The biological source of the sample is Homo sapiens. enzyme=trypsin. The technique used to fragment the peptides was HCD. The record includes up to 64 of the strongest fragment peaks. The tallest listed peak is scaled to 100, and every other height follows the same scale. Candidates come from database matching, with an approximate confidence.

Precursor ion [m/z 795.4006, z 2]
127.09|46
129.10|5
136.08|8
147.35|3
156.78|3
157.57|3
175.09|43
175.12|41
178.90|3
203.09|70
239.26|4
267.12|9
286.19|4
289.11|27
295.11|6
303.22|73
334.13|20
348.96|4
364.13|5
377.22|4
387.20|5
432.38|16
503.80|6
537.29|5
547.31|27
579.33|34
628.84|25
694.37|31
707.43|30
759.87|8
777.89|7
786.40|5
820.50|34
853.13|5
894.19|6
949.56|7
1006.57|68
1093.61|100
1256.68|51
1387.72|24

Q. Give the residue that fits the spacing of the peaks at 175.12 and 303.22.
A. Observed difference: 128.10. Matching residue: lysine (K). Residue mass: 128.09.

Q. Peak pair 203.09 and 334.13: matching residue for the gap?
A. The separation is 131.04, consistent with methionine (M) at residue mass 131.04.

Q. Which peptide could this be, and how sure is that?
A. AMMYSGELKFEKR (prob. 0.99)

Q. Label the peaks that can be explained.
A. 136.08 imm(Y); 175.09 a2; 175.12 y1; 203.09 b2; 267.12 int(MY-CO); 286.19 y2-NH3; 295.11 int(MY); 303.22 y2; 334.13 b3; 503.80 y8++; 547.31 y9++; 579.33 y4; 628.84 y10++; 694.37 y11++; 707.43 y5; 759.87 y12++; 786.40 precursor-H2O++; 820.50 y6; 949.56 y7; 1006.57 y8; 1093.61 y9; 1256.68 y10; 1387.72 y11

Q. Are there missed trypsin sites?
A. 2: after K9 and K12.